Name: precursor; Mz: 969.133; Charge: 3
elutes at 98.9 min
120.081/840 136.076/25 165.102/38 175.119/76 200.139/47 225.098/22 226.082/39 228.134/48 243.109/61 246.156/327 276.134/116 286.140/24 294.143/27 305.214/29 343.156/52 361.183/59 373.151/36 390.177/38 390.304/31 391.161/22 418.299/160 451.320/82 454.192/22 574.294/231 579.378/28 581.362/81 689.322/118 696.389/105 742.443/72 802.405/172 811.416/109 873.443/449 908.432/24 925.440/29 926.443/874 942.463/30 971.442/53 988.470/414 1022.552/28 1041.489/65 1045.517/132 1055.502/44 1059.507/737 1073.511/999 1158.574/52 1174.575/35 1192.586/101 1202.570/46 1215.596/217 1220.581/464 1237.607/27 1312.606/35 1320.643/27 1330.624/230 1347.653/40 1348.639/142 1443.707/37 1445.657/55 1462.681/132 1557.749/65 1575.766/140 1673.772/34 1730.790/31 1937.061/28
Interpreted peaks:
  175.119 y1 +R
  246.156 y2 +A
  361.183 y3 +D
  574.294 y5 +NV
  689.322 y6 +D
  802.405 y7 +L
  873.443 y8 +A
  988.470 y9 +N[+0.9840]
  1059.507 y10 +A
  1158.574 y11 +V
  1215.596 y12 +G
  1330.624 y13 +D
  1443.707 y14 +L
  1557.749 y15 +N
  418.299 b1 +[+304.2071]-I
  581.362 b2 +Y
  696.389 b3 +D
  811.416 b4 +D
  926.443 b5 +D
  1073.511 b6 +F
  1220.581 b7 +F
  1348.639 b8 +Q
  1462.681 b9 +N
  1575.766 b10 +L
  971.442 y9-NH3
  1041.489 y10-H2O
  1312.606 y13-H2O
  908.432 b5-H2O
  1055.502 b6-H2O
  1202.570 b7-H2O
  1445.657 b9-NH3
  1673.772 b11-NH3
  1730.790 b12-NH3
  390.304 a1
  1045.517 a6
  1192.586 a7
  1320.643 a8
  200.139 int NL-CO
  228.134 int NL
  243.109 int QN
  276.134 int FQ
  286.140 int LDG
  390.177 int FQN
  120.081 F immonium
  136.076 Y immonium
  305.214 cleaved tag
Proposed sequence: [+304.2071]-IYDDDFFQNLDGVAN[+0.9840]ALDNVDAR, probability 99%
Mods: a TMTpro tag on the N-terminus and deamidation on N15 | Chemical formula: C121[13C]7H190N30[15N]2O45 | Theoretical neutral mass: 2904.3738 Da | Explained intensity: 93% | Bond coverage: 21 of 22 | Protein: Ubiquitin-like modifier-activating enzyme 1 (Uba1, Q5U300) | Taxon: Rattus norvegicus | Measured neutral mass: 2904.377 Da | Order taken from the database: N19-V20

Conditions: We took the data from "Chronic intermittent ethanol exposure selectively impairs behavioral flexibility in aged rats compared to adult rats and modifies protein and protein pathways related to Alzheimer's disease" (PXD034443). The sample is from Rattus norvegicus. The sample: material: hippocampus; time: young adult (8 weeks old at start); tmt mix: ethanol gavage and water gavage rats; fraction: 13. The digesting enzyme was trypsin. What were the spectra measured on? Q Exactive HF.